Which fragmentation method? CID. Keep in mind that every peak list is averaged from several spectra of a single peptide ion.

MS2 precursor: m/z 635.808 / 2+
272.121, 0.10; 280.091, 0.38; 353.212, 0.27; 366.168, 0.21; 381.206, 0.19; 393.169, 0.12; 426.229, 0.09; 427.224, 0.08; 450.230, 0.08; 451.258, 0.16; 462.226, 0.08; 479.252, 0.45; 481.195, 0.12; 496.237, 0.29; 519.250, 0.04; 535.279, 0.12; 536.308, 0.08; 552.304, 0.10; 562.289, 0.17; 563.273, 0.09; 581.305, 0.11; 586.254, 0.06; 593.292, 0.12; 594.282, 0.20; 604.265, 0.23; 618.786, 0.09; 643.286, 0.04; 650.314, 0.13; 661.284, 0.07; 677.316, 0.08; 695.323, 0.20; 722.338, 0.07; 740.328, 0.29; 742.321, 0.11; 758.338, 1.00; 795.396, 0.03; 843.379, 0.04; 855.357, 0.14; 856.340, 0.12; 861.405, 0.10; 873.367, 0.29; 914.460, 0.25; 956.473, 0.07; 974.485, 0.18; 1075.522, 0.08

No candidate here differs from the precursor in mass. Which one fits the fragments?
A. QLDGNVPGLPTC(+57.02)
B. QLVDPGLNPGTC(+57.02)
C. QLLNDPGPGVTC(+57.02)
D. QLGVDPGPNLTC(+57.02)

Option D, QLGVDPGPNLTC(+57.02).

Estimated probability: 99%
Annotated peaks:
280.091: y2
393.169: y3
604.265: y5
661.284: y6
758.338: y7
873.367: y8
586.254: y5-H2O
740.328: y7-H2O
855.357: y8-H2O
856.340: y8-NH3
381.206: b4-NH3
496.237: b5-NH3
593.292: b6-NH3
861.405: b9-NH3
974.485: b10-NH3
1075.522: b11-NH3
272.121: int GVD
366.168: int PGPN
426.229: int PNLT
479.252: int PGPNL